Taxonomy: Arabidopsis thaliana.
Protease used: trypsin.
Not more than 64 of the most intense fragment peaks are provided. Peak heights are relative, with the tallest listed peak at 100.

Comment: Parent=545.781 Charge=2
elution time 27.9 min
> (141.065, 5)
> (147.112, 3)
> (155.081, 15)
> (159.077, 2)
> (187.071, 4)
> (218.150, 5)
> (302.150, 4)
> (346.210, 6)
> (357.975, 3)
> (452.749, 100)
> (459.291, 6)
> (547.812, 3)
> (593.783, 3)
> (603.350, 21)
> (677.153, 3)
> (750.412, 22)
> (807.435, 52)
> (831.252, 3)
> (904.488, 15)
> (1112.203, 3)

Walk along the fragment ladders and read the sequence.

At charge 2+, a precursor m/z of 545.781 gives a neutral mass of 1089.547 Da.

y series, C-terminal residue first, counted from water plus a proton (19.018):
y1 147.112: +128.094 = K
y2 218.150: +71.038 = A
y3 346.210: +128.060 = Q
y4 459.291: +113.081 = L/I
y6 603.350: +144.059 = tentatively G + S, order unknown
y7 750.412: +147.062 = F
y8 807.435: +57.023 = G
y9 904.488: +97.053 = P
Remaining mass between the last y ion and MH+: 186.07 = tentatively W, or A + D, or E + G, order unknown

Together the steps give [gap 186.07]PGF[gap 144.059]LQAK, with each open stretch written as its mass. L stands for leucine or isoleucine, which have the same mass.

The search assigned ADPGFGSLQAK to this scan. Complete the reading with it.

Gap 186.07 -> AD (186.064)
Gap 144.059 -> GS (144.053)
Total: 1089.545 Da calculated, 1089.547 Da from the precursor.

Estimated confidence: 99%
Explained peaks:
147.112 y1
218.150 y2
346.210 y3
459.291 y4
603.350 y6
750.412 y7
807.435 y8
904.488 y9
452.749 y9++
187.071 b2
159.077 a2
155.081 internal PG
302.150 internal PGF